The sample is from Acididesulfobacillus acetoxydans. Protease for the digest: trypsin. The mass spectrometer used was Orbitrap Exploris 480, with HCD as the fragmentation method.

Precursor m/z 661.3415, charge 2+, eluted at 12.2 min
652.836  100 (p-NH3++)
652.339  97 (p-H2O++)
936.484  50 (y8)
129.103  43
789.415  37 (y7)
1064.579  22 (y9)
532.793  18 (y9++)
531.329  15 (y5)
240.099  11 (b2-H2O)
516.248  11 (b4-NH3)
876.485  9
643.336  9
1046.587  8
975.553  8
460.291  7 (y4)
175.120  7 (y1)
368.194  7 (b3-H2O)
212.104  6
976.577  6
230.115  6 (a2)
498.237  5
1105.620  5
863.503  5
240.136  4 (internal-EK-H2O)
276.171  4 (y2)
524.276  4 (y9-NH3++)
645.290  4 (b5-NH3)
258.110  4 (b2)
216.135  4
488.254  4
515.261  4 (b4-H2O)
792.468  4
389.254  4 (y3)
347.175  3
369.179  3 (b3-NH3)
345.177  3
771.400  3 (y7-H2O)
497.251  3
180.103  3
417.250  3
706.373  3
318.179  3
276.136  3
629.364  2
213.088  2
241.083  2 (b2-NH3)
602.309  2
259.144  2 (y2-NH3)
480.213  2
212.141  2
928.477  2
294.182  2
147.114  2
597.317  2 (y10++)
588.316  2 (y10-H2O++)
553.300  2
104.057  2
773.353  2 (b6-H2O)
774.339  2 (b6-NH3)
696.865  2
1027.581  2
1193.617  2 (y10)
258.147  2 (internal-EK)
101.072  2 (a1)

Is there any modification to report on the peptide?
Nope.

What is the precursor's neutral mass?
Subtract 1.00728 from the m/z and multiply the result by 2: 1320.668 Da.

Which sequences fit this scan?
{"QEKFEEAAITR": "very high"}
Probably co-isolated: SKELAGKEALFK (2+), giving y1 at 147.114; b2 at 216.135; y2 at 294.182; b3 at 345.177; y7 at 792.468; y8 at 863.503; b10 at 1027.581